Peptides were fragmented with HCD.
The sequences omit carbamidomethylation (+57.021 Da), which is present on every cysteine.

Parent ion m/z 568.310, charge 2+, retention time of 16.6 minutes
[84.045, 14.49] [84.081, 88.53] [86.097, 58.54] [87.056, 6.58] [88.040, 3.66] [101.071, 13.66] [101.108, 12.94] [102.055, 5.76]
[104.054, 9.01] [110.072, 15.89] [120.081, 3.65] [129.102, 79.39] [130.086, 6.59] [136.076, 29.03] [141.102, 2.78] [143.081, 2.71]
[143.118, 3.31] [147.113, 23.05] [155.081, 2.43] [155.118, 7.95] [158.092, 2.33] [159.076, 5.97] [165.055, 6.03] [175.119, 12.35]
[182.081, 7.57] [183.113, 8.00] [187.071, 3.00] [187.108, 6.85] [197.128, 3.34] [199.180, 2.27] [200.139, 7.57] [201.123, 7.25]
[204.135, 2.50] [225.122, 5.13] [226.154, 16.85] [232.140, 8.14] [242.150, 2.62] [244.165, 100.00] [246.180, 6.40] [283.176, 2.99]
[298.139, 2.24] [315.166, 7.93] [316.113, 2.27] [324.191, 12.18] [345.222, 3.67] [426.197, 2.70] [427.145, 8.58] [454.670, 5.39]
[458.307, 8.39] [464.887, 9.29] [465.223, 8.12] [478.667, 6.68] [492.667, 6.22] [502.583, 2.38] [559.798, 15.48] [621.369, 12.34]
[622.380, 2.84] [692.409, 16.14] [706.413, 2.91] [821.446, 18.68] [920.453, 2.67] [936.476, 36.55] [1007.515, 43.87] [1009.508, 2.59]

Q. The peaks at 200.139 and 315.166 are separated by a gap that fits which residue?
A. The difference is 115.027, which corresponds to aspartate (D), residue mass 115.027.

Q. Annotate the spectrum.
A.
175.119 → y1
232.140 → y2
345.222 → y3
458.307 → y4
621.369 → y5
692.409 → y6
821.446 → y7
936.476 → y8
1007.515 → y9
200.139 → b2
315.166 → b3
158.092 → y1-NH3
183.113 → b2-NH3
298.139 → b3-NH3
426.197 → b4-H2O
101.108 → a1
559.798 → p-NH3²⁺
316.113 → internal ADE
84.045 → immonium E-H2O
84.081 → immonium K-NH3
86.097 → immonium L/I
88.040 → immonium D
102.055 → immonium E
136.076 → immonium Y

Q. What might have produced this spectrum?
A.
  KADEAYLIGR - almost certain

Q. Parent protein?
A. Pyruvate carboxylase, mitochondrial (PC, P11498), residues 79 to 88.